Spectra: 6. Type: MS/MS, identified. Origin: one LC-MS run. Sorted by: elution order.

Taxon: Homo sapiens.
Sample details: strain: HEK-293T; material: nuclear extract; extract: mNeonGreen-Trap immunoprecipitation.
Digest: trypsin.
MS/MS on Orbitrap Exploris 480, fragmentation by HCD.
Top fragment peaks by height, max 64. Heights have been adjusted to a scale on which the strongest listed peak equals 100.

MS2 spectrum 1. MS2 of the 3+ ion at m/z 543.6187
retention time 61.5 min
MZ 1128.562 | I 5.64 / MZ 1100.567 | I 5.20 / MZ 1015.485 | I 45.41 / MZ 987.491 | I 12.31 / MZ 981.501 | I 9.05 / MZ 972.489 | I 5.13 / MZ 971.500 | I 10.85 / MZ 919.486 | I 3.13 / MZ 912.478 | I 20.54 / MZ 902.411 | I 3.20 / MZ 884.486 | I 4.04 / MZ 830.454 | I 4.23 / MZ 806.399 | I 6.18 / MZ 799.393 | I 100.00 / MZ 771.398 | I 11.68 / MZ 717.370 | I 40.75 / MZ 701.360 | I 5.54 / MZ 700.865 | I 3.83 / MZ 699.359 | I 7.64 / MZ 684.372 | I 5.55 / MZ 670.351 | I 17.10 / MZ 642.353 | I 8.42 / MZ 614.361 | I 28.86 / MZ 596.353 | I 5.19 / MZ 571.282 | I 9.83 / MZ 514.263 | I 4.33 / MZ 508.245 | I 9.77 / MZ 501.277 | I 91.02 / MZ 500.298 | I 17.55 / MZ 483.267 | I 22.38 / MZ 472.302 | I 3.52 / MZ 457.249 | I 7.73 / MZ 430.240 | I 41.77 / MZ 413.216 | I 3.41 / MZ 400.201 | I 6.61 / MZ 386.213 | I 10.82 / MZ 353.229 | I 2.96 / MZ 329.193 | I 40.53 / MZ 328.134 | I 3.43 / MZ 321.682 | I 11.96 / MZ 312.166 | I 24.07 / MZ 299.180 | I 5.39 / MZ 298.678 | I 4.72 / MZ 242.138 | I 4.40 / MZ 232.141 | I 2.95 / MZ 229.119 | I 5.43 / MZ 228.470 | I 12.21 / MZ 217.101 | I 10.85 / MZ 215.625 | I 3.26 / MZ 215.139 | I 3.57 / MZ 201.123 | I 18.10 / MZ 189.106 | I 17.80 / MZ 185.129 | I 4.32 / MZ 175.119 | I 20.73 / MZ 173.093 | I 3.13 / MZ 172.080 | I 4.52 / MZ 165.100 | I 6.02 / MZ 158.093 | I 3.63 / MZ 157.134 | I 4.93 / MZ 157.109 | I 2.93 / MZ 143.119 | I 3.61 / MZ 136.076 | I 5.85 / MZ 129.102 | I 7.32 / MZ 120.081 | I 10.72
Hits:
- DLERGVEICIATPGR [firm, 99%]
Assignments:
175.119,y1
232.141,y2
329.193,y3
165.100,y3(2+)
430.240,y4
215.625,y4(2+)
501.277,y5
614.361,y6
717.370,y7
830.454,y8
700.865,y13(2+)
229.119,b2
514.263,b4
571.282,b5
670.351,b6
799.393,b7
400.201,b7(2+)
912.478,b8
1015.485,b9
508.245,b9(2+)
1128.562,b10
699.359,b13(2+)
157.109,y1-H2O
158.093,y1-NH3
312.166,y3-NH3
413.216,y4-NH3
483.267,y5-H2O
242.138,y5-H2O(2+)
596.353,y6-H2O
298.678,y6-H2O(2+)
201.123,a2
642.353,a6
771.398,a7
884.486,a8
987.491,a9
157.134,IA-CO internal
173.093,AT internal
185.129,IA internal
189.106,IC-CO internal
217.101,IC internal

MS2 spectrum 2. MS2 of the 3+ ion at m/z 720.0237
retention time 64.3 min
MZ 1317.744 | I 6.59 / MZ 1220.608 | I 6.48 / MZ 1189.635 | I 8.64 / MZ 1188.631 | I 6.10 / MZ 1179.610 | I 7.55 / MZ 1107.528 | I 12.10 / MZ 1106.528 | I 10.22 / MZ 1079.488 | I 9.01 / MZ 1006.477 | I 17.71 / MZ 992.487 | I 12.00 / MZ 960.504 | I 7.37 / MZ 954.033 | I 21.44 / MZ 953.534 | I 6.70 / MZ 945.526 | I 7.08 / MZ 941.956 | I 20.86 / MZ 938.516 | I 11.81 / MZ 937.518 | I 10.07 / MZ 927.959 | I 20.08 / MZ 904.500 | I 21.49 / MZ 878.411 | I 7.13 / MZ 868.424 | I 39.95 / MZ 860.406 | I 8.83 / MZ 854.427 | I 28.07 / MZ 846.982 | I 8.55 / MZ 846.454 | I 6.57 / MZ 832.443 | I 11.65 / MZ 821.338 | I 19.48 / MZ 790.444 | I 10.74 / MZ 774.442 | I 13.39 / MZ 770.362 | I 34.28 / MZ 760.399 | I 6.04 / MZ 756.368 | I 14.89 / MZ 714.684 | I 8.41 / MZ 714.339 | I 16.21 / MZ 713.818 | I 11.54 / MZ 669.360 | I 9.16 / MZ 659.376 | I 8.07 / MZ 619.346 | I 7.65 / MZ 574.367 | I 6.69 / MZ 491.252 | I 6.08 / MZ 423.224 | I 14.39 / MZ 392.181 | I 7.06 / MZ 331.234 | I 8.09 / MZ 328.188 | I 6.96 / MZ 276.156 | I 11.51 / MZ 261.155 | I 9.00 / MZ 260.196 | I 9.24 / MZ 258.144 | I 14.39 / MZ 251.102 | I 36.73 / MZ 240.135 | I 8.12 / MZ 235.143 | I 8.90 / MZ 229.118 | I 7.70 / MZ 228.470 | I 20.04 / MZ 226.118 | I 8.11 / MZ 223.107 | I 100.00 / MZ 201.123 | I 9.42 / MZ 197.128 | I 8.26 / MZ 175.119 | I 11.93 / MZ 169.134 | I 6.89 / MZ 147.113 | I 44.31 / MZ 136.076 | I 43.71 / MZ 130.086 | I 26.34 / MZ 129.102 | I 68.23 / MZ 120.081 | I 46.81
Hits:
- RGESEFDSFRQSLPVFEK [good, 90%]
Assignments:
147.113,y1
276.156,y2
423.224,y3
619.346,y5
669.360,y11(2+)
821.338,b7
713.818,b12(2+)
770.362,b13(2+)
868.424,b15(2+)
941.956,b16(2+)
1006.477,b17(2+)
129.102,y1-H2O
130.086,y1-NH3
258.144,y2-H2O
120.081,imm. F

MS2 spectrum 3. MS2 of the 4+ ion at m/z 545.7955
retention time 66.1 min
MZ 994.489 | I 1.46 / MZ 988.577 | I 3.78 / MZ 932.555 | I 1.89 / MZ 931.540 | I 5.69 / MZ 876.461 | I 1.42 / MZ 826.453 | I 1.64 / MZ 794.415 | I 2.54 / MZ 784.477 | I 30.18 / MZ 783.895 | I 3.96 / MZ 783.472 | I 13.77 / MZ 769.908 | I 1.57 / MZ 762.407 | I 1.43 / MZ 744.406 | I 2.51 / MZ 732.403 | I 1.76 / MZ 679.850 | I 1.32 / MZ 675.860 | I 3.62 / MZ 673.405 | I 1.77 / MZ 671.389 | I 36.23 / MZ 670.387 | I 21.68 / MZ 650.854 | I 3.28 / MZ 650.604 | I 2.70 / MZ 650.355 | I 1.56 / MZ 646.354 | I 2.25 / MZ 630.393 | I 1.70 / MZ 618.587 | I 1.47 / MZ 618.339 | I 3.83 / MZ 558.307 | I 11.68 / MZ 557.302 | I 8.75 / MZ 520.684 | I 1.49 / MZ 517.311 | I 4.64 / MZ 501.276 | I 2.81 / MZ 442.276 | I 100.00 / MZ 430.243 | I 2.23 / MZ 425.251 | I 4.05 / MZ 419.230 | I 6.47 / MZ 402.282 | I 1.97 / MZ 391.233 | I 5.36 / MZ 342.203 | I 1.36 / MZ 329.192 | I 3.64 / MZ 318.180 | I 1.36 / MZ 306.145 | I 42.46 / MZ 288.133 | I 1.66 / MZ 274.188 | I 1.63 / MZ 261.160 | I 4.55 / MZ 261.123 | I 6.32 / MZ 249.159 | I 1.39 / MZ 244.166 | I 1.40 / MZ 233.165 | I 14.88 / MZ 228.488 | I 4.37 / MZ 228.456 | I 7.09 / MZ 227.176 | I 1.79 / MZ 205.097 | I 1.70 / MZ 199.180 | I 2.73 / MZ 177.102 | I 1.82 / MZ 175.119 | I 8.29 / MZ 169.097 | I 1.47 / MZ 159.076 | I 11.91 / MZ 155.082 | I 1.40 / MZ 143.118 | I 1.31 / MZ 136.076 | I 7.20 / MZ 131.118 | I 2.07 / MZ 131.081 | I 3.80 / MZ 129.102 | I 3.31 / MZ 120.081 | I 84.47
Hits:
- GPQIRDLERGVEICIATPGR [good, 90%]
Assignments:
175.119,y1
329.192,y3
430.243,y4
501.276,y5
558.307,y11(2+)
155.082,b2
675.860,b12(2+)
732.403,b13(2+)
783.895,b14(2+)
650.355,b18(3+)

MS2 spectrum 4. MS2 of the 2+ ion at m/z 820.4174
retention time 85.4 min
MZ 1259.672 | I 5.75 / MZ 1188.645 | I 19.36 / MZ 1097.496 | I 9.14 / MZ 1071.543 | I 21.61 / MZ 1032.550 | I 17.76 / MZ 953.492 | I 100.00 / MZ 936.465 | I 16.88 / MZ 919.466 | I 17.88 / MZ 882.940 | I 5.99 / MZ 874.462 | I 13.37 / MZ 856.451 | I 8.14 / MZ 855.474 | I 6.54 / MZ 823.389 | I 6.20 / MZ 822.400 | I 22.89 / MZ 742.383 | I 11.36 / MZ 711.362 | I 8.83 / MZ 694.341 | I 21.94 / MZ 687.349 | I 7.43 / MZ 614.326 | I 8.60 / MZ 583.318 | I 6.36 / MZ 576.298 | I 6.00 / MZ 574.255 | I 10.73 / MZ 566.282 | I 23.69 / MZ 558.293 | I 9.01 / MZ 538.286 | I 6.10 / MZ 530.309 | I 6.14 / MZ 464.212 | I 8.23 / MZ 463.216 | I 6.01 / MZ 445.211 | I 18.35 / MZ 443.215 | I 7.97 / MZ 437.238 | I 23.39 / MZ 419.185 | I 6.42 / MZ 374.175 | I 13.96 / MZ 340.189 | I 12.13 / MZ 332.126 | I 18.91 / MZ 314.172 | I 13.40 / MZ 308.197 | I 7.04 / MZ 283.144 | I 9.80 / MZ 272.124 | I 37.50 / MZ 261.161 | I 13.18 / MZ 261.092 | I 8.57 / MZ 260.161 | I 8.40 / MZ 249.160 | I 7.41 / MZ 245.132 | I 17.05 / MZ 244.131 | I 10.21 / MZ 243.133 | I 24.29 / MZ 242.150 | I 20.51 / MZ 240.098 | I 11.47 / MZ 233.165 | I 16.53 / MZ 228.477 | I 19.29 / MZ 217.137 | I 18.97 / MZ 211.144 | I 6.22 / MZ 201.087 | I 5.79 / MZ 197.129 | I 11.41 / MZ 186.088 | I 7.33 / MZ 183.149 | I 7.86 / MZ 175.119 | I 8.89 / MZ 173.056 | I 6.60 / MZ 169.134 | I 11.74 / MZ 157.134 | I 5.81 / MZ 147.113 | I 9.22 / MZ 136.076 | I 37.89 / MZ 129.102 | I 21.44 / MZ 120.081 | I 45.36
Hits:
- LMEALEPPLEEQQI [firm, 99%]
Assignments:
260.161,y2
953.492,y8
245.132,b2
374.175,b3
445.211,b4
558.293,b5
242.150,y2-H2O
243.133,y2-NH3
936.465,y8-NH3
217.137,a2
308.197,PPL internal
314.172,EAL internal
332.126,MEA internal
340.189,LEP internal
437.238,LEPP internal
443.215,EALE internal
566.282,PPLEE internal
694.341,PPLEEQ internal
Likely interfering peptide: DGVFLYFEDNAGVIVNNKGEMK/3 at m/z 820.40, with y1 147.113, b2 173.056, b3 272.124, y8 919.466, y9 1032.550, y11 1188.645, y12 1259.672

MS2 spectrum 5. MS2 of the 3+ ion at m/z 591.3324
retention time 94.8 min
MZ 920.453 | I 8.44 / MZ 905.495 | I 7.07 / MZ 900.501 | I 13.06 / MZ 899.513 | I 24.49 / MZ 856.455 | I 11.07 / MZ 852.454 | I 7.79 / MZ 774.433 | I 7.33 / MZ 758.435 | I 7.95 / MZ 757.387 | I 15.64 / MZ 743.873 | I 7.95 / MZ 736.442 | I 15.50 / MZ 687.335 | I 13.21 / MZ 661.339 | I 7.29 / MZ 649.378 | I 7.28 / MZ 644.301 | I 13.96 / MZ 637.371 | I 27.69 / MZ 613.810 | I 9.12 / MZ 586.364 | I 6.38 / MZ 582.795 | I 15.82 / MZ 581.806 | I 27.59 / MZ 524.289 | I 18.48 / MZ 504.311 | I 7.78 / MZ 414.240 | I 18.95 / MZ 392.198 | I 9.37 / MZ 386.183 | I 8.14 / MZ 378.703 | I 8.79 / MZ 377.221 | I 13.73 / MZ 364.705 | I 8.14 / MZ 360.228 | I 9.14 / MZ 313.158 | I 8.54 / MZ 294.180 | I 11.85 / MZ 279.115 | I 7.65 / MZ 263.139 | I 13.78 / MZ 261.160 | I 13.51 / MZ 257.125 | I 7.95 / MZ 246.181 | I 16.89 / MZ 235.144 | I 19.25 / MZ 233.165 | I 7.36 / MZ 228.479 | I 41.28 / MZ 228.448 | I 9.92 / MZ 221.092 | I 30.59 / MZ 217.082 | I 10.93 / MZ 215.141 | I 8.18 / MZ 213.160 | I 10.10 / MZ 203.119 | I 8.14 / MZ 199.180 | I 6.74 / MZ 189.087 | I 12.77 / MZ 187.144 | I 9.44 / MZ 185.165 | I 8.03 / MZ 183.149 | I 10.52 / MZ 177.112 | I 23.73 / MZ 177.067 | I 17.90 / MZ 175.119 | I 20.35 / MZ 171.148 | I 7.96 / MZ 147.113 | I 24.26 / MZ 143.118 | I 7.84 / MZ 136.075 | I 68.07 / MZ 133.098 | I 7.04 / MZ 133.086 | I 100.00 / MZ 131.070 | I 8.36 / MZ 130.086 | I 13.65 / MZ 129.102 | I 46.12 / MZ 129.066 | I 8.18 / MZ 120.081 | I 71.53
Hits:
- QGAFKELVYVLFMVK [firm, 99%]
Assignments:
147.113,y1
246.181,y2
377.221,y3
524.289,y4
637.371,y5
736.442,y6
899.513,y7
758.435,y12(2+)
257.125,b3
661.339,b6
129.102,y1-H2O
130.086,y1-NH3
386.183,b4-H2O
644.301,b6-NH3
757.387,b7-NH3
378.703,b7-H2O(2+)
856.455,b8-NH3
360.228,VLF internal
392.198,LFM internal
120.081,imm. F
136.075,imm. Y

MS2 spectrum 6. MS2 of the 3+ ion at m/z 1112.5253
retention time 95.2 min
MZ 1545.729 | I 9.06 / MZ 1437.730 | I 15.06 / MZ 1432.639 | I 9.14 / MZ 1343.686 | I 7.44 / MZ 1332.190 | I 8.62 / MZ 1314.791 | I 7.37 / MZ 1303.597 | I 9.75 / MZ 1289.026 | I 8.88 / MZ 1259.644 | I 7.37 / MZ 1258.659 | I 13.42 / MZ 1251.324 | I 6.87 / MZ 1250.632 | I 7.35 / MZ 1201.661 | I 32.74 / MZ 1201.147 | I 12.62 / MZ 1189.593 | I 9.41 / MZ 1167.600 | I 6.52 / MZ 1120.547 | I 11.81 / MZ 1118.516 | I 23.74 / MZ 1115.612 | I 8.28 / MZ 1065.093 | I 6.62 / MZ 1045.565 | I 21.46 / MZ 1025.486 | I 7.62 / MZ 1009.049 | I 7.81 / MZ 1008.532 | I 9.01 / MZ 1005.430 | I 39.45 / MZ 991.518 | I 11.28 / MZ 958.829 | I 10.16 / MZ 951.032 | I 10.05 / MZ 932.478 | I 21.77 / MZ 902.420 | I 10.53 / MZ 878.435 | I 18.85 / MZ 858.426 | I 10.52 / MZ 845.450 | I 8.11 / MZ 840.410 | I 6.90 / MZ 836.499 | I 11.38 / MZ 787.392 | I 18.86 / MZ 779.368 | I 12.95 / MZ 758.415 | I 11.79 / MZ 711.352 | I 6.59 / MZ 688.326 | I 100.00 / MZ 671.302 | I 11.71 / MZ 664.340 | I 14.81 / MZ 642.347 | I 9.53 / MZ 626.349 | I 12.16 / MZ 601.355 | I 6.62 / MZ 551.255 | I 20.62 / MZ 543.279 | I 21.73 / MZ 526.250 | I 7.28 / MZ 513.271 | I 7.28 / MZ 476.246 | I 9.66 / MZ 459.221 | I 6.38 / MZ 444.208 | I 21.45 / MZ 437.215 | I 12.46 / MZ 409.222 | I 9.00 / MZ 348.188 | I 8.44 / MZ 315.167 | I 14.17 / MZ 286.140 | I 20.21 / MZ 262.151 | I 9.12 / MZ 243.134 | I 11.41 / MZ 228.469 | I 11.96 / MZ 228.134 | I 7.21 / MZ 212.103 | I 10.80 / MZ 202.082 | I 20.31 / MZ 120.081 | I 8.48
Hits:
- SNLEVVDTSTFGPESNILENAICDVPDQNSK [firm, 99%]
Assignments:
348.188,y3
476.246,y4
688.326,y6
787.392,y7
902.420,y8
1005.430,y9
1118.516,y10
1303.597,y12
1432.639,y13
1545.729,y14
202.082,b2
315.167,b3
444.208,b4
543.279,b5
642.347,b6
858.426,b8
459.221,y4-NH3
671.302,y6-NH3
551.255,y10-NH3(2+)
526.250,b5-NH3
840.410,b8-H2O
228.134,NL internal
243.134,LE internal
120.081,imm. F